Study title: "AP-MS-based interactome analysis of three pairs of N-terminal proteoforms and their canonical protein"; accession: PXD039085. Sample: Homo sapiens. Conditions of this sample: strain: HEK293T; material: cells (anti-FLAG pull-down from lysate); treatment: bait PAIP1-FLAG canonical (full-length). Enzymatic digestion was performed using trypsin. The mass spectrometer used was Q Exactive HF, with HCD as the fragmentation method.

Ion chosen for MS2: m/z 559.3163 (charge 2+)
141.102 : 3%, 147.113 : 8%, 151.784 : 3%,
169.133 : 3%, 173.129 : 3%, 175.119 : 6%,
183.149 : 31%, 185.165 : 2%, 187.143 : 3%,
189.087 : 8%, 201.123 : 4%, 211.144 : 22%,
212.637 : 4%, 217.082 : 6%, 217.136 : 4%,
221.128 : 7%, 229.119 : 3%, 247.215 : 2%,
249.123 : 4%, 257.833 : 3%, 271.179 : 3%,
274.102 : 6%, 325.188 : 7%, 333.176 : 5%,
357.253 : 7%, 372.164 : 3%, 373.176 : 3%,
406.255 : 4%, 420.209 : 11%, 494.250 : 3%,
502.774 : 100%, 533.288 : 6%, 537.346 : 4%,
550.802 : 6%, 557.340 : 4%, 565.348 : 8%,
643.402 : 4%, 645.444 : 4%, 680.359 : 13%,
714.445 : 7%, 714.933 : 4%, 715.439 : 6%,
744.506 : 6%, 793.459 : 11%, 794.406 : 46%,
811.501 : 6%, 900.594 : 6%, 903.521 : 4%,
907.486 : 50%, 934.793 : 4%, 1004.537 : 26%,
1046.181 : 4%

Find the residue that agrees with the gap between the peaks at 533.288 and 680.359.
The step is 147.071; phenylalanine (F) has residue mass 147.068 and matches it.

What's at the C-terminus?
That is lysine (K).

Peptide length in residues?
Its length is 10 residues.

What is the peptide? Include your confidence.
LPLNFLSGEK - 0.99

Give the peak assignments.
y_9++ (502.774), y_8 (907.486), y_7 (794.406), a_2 (183.149), y_9 (1004.537), b_2 (211.144), y_6 (680.359), y_4 (420.209), y_1 (147.113), int PLN (325.188), precursor-NH3++ (550.802), int SGE (274.102), y_5 (533.288), y_3 (333.176), int LS (201.123), int LS-CO (173.129)